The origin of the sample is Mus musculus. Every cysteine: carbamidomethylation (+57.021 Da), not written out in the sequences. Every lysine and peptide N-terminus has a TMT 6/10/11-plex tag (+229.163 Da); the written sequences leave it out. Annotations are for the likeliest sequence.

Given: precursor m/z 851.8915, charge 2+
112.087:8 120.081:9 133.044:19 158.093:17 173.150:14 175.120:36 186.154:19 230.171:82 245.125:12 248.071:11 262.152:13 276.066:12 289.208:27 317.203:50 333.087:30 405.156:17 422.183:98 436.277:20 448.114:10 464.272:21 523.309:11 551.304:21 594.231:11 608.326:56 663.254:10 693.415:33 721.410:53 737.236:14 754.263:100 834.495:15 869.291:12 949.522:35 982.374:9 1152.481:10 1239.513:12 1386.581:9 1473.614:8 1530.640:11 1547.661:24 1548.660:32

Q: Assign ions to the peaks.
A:
mz,ion
754.26,y6+
422.18,y3+
230.17,tag ion
608.33,b4+
721.41,b5+
317.20,b1+
175.12,y1+
949.52,b7+
693.42,a5+
333.09,int(DCG)
289.21,a1+
551.30,b3+
464.27,b2+
436.28,a2+
133.04,imm. C(cam)
405.16,y3-NH3+
158.09,y1-NH3+
834.50,b6+
737.24,y6-NH3+
262.15,y2+
276.07,int(DC)
245.13,y2-NH3+
1239.51,y11+
869.29,y7+
523.31,a3+
248.07,int(CS)
594.23,y5+
448.11,int(DCGN[Deamidated])
1152.48,y10+
982.37,y8+
120.08,imm. F
1386.58,y12+
112.09,imm. R-NH3

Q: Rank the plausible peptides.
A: SFSGLLDCGN[Deamidated]CSR (confidence 0.99)

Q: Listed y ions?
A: y1, y2, y3, y5, y6, y7, y8, y10, y11 and y12.

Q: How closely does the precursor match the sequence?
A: Theoretical m/z = 851.8899, thus error = +1.8 ppm.

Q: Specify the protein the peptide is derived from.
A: Voltage-dependent calcium channel subunit alpha-2/delta-1 (Cacna2d1, O08532), residues 989 to 1001.